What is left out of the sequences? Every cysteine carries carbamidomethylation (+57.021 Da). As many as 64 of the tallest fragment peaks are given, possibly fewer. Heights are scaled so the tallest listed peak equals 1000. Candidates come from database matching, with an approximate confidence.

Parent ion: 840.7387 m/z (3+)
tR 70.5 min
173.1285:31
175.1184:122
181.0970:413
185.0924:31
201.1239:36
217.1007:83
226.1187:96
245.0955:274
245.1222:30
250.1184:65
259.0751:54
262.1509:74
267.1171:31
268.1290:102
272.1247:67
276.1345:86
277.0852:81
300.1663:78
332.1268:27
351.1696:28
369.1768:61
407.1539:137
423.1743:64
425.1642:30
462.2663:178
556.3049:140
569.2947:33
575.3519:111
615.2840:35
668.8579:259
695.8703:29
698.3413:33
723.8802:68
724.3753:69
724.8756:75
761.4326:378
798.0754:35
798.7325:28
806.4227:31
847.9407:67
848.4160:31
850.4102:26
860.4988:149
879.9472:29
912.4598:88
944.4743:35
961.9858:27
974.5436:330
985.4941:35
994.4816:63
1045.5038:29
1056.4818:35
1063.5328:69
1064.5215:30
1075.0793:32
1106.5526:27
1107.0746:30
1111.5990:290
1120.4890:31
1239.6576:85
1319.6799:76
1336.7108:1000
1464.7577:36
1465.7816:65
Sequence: M[+15.9949]PSTTVEM[+15.9949]FQPQHNVWLSLSR
How sure: 0.99
PTMs: oxidation on M1 and oxidation on M8; Molecular formula: C110H170N30O34S2; Precursor error: +0.2 ppm; Intensity explained: 80%; Cleavages seen: 15 of 20; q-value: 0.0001; Source protein: Uncharacterized protein (DPMN_131114, A0A9D4H414); Residues: 164-184; Taxon: Dreissena polymorpha; Precursor neutral mass: 2519.194 Da; Stretches of unproven order: M1-P2, T4-E7, S18-L19
Assigned peaks: 173.1285 [internal TV-CO] | 175.1184 [y1] | 181.0970 [b2-CH4SO] | 185.0924 [internal PS] | 201.1239 [internal TV] | 217.1007 [a2] | 226.1187 [internal QP] | 245.0955 [b2] | 245.1222 [y2-NH3] | 259.0751 [internal EM[+15.9949]-H2O] | 262.1509 [y2] | 268.1290 [b3-CH4SO] | 276.1345 [internal FQ] | 277.0852 [internal EM[+15.9949]] | 332.1268 [b3] | 369.1768 [b4-CH4SO] | 462.2663 [y4] | 556.3049 [y9 2+] | 569.2947 [b6-CH4SO] | 575.3519 [y5] | 615.2840 [b6-H2O] | 668.8579 [y11 2+] | 723.8802 [y12-H2O 2+] | 724.3753 [y12-NH3 2+] | 724.8756 [y12-NH3 2+ M+1] | 761.4326 [y6] | 806.4227 [y13 2+] | 847.9407 [y14-CH4SO 2+] | 860.4988 [y7] | 879.9472 [y14 2+] | 974.5436 [y8] | 985.4941 [y16-NH3 2+] | 1111.5990 [y9] | 1239.6576 [y10] | 1319.6799 [y11-NH3] | 1336.7108 [y11] | 1464.7577 [y12]

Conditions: The sample comes from Dreissena polymorpha. Proteolysis was carried out with trypsin. The instrument used was Q Exactive HF.